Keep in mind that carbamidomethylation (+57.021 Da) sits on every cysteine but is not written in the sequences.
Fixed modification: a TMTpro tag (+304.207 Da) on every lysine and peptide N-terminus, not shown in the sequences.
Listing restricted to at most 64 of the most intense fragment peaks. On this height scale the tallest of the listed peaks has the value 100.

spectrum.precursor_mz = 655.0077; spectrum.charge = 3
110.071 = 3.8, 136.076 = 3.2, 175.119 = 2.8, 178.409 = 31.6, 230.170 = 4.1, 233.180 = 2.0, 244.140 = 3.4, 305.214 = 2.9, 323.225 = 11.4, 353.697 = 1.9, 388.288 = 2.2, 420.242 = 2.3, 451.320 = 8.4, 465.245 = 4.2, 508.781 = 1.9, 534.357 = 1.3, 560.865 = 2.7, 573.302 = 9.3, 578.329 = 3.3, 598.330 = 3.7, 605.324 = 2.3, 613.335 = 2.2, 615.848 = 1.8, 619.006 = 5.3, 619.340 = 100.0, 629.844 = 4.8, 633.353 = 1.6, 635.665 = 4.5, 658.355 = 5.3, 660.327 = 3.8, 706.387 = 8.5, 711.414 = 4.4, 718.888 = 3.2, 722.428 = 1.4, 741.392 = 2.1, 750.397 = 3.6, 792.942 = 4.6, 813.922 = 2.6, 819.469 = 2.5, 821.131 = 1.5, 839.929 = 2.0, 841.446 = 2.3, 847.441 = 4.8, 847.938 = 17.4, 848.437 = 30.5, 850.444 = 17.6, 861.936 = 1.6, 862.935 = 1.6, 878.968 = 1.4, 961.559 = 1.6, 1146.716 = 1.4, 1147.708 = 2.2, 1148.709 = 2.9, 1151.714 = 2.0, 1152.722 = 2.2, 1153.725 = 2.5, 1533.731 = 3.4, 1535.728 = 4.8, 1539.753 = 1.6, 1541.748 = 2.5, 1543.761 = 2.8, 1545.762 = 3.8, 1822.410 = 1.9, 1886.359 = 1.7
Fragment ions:
  451.320 y1 +K
  841.446 y4 +ENM[Oxidation]
  465.245 b1 +C
  578.329 b2 +L
  706.387 b3 +Q
  819.469 b4 +L
  534.357 y2-64
  305.214 intact tag
Candidate: CLQLSESENM[Oxidation]K 0.90
Modifications: oxidation on M10; Formula: C69[13C]14H141N17[15N]4O28S2; Backbone bonds with an ion: 6 of 10; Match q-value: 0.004; Organism: Homo sapiens; Precursor neutral mass: 1962.001 Da; Order not fixed by the main ion series: S5-S7, E8-M10

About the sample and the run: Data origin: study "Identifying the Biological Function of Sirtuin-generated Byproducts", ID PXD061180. The sample is from Homo sapiens. Experimental condition: strain: HCT116; material: cell lysate; extract: soluble fraction after 48-58 °C heat gradient; multiplexed treatments: water control, O-acetyl-ADP-ribose, ADP-ribose, nicotinamide, NAD, AMP (1 mM each). Proteins were subjected to digestion with trypsin. Peptides were fragmented with HCD and the spectra were recorded on Orbitrap Fusion Lumos.